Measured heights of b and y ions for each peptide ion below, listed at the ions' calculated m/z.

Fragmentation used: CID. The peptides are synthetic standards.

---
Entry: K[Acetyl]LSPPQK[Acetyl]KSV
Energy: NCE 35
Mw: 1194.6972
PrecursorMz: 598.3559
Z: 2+
ions:
  205.1183: 3  # y2
  284.1969: 46  # b2
  333.2133: 21  # y3
  371.2289: 75  # b3
  413.2451: 2  # y7(2+)
  432.2529: 5  # b7(2+)
  456.7611: 5  # y8(2+)
  468.2816: 1  # b4
  496.3004: 9  # b8(2+)
  503.3188: 11  # y4
  539.8164: 44  # b9(2+)
  565.3344: 1  # b5
  631.3774: 2  # y5
  693.3930: 11  # b6
  728.4301: 6  # y6
  825.4829: 100  # y7
  863.4985: 50  # b7
  912.5149: 66  # y8
  991.5935: 8  # b8
  1025.5990: 1  # y9

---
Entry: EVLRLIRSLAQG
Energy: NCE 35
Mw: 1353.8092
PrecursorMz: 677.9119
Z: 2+
ions:
  204.0979: 2  # y2
  229.1183: 5  # b2
  275.1350: 4  # y3
  342.2024: 3  # b3
  440.7900: 25  # b7(2+)
  475.2511: 14  # y5
  484.3060: 16  # b8(2+)
  498.3035: 22  # b4
  507.3144: 9  # y9(2+)
  540.8480: 10  # b9(2+)
  563.8564: 20  # y10(2+)
  576.3666: 24  # b10(2+)
  611.3875: 10  # b5
  613.3906: 100  # y11(2+)
  631.3522: 37  # y6
  640.3959: 32  # b11(2+)
  724.4716: 16  # b6
  744.4363: 29  # y7
  857.5203: 60  # y8
  880.5727: 6  # b7
  967.6047: 1  # b8
  1013.6215: 6  # y9
  1080.6888: 2  # b9
  1151.7260: 1  # b10

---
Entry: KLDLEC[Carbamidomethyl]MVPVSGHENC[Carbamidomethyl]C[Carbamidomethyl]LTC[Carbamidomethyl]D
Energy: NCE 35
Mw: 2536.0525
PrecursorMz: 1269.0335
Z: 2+
ions:
  599.3399: 5  # b5
  633.2208: 2  # y10(2+)
  668.2379: 2  # y5
  726.2711: 1  # y12(2+)
  759.3705: 2  # b6
  774.7974: 1  # y13(2+)
  828.2685: 3  # y6
  889.8519: 2  # y15(2+)
  890.4110: 6  # b7
  935.4182: 2  # b16(2+)
  942.3114: 2  # y7
  969.8672: 2  # y16(2+)
  989.4794: 69  # b8
  1015.4336: 2  # b17(2+)
  1071.3540: 2  # y8
  1071.9756: 8  # b18(2+)
  1086.5322: 3  # b9
  1090.9305: 2  # y18(2+)
  1122.4994: 11  # b19(2+)
  1148.4440: 3  # y19(2+)
  1185.6006: 17  # b10
  1202.5148: 16  # b20(2+)
  1204.9861: 15  # y20(2+)
  1208.4130: 7  # y9
  1329.6542: 3  # b12
  1352.4664: 19  # y11
  1451.5348: 3  # y12
  1466.7130: 4  # b13
  1548.5875: 100  # y13
  1595.7556: 6  # b14
  1647.6560: 8  # y14
  1709.7986: 4  # b15
  1778.6965: 3  # y15
  1869.8292: 3  # b16
  1938.7272: 4  # y16

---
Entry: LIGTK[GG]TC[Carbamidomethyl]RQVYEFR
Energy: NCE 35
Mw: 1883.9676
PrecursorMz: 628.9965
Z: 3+
ions:
  227.1754: 2  # b2
  322.1874: 4  # y2
  499.2643: 1  # y7(2+)
  522.7845: 2  # b8(2+)
  579.2797: 1  # y8(2+)
  586.8138: 1  # b9(2+)
  614.2933: 6  # y4
  713.3617: 1  # y5
  750.8724: 3  # y10(2+)
  782.4011: 5  # b12(2+)
  801.3963: 2  # y11(2+)
  829.9070: 100  # y12(2+)
  886.4490: 3  # y13(2+)

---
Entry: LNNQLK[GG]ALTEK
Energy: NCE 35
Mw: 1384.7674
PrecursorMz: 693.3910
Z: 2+
ions:
  228.1343: 8  # b2
  276.1554: 9  # y2
  281.1658: 1  # y5(2+)
  342.1772: 5  # b3
  377.2031: 52  # y3
  402.2347: 2  # y6(2+)
  413.2325: 1  # b6(2+)
  448.7511: 3  # b7(2+)
  458.7767: 4  # y7(2+)
  470.2358: 16  # b4
  490.2871: 32  # y4
  505.2931: 3  # b8(2+)
  522.8060: 11  # y8(2+)
  555.8170: 5  # b9(2+)
  561.3243: 89  # y5
  579.8275: 100  # y9(2+)
  583.3198: 20  # b5
  620.3382: 7  # b10(2+)
  636.8489: 83  # y10(2+)
  803.4622: 72  # y6
  825.4577: 32  # b6
  896.4948: 16  # b7
  916.5462: 57  # y7
  1009.5789: 36  # b8
  1044.6047: 20  # y8
  1110.6266: 13  # b9
  1158.6477: 23  # y9
  1239.6692: 19  # b10
  1272.6907: 1  # y10

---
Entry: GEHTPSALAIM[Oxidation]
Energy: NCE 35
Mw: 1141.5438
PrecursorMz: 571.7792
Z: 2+
ions:
  166.0532: 17  # y1
  261.6190: 34  # b5(2+)
  279.1373: 32  # y2
  350.1744: 17  # y3
  397.1956: 3  # b8(2+)
  425.1779: 14  # b4
  432.7141: 13  # b9(2+)
  463.2585: 8  # y4
  478.7471: 3  # y9(2+)
  489.2562: 21  # b10(2+)
  522.2307: 51  # b5
  534.2956: 3  # y5
  543.2684: 6  # y10(2+)
  609.2627: 1  # b6
  621.3276: 56  # y6
  680.2998: 4  # b7
  718.3804: 100  # y7
  793.3839: 25  # b8
  864.4210: 44  # b9
  977.5051: 74  # b10

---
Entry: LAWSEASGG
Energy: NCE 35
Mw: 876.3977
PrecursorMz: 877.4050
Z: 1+
ions:
  371.2078: 4  # b3
  420.1725: 3  # y5
  458.2398: 8  # b4
  507.2045: 15  # y6
  587.2824: 35  # b5
  658.3195: 82  # b6
  693.2839: 44  # y7
  745.3515: 67  # b7
  764.3210: 3  # y8
  802.3730: 100  # b8